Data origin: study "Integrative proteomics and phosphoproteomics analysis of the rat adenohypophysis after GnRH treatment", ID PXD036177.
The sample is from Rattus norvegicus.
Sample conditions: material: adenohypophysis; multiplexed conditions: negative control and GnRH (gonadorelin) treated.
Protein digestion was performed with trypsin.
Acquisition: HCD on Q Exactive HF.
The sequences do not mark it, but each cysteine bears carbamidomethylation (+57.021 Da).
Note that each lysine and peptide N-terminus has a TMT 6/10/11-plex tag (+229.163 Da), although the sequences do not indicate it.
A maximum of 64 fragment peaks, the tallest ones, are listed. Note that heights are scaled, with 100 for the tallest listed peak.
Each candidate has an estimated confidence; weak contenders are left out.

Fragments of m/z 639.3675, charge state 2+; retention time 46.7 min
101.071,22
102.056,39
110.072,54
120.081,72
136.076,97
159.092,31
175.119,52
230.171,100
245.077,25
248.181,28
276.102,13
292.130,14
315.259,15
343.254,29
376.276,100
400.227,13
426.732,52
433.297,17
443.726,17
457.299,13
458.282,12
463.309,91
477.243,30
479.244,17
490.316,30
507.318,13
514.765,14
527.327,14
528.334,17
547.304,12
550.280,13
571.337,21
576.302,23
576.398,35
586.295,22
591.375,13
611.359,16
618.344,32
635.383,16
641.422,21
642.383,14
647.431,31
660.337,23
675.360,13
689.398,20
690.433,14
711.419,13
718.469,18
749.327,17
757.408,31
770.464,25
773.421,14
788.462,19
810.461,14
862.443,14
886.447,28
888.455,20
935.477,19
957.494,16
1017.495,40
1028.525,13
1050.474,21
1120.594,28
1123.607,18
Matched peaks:
| m/z | ion |
|---|---|
| 175.12 | y1 |
| 935.48 | y7 |
| 343.25 | b1 |
| 641.42 | b4 |
| 770.46 | b5 |
| 315.26 | a1 |
| 101.07 | imm Q |
| 102.06 | imm E |
| 120.08 | imm F |
| 159.09 | imm W |
| 230.17 | cleaved tag |
Top candidate: LVAQEWFR (65%)
Measured neutral mass: 1276.720 Da
Likely co-fragmented peptide: NINADEAAAM(ox)GAVYQAAALSK (4+, m/z 639.09): y1 376.28, b2 457.30, y2 463.31, y3 576.40, b4 642.38, y4 647.43, y5 718.47, b5 757.41, b6 886.45, b7 957.49, b8 1028.53